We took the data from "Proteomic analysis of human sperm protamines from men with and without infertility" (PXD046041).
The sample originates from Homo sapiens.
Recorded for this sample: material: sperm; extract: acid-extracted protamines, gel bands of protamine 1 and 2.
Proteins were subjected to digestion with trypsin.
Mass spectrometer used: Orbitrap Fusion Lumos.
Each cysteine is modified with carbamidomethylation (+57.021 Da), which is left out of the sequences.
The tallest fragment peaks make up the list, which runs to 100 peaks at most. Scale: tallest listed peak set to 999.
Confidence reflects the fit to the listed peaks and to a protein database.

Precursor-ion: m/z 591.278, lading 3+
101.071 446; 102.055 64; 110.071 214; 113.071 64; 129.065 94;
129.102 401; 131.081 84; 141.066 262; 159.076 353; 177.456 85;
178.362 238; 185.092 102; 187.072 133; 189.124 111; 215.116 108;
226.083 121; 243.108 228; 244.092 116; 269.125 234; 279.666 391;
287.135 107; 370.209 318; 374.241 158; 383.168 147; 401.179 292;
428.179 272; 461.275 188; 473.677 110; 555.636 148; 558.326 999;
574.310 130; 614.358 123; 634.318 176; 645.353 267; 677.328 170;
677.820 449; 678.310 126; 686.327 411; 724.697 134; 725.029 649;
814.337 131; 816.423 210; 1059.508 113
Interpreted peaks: 189.124 y2; 374.241 y4; 461.275 y5; 558.326 y6; 279.666 y6++; 645.353 y7; 816.423 y9; 1059.508 y11; 686.327 y14++; 159.076 b2; 287.135 b3; 401.179 b4; 677.328 y14-H2O++; 677.820 y14-NH3++; 141.066 b2-H2O; 269.125 b3-H2O; 383.168 b4-H2O; 131.081 a2; 185.092 internal PS; 215.116 internal QN-CO; 243.108 internal QN; 244.092 internal QD; 370.209 internal PSGK; 428.179 internal PSQD; 101.071 immonium Q
Call: GTQNPSQDQGNSPSGKGI, probability 0.50 / GTQNPSQDQGNSPSGKGL, probability 0.50
The I/L forms fit the peaks equally well.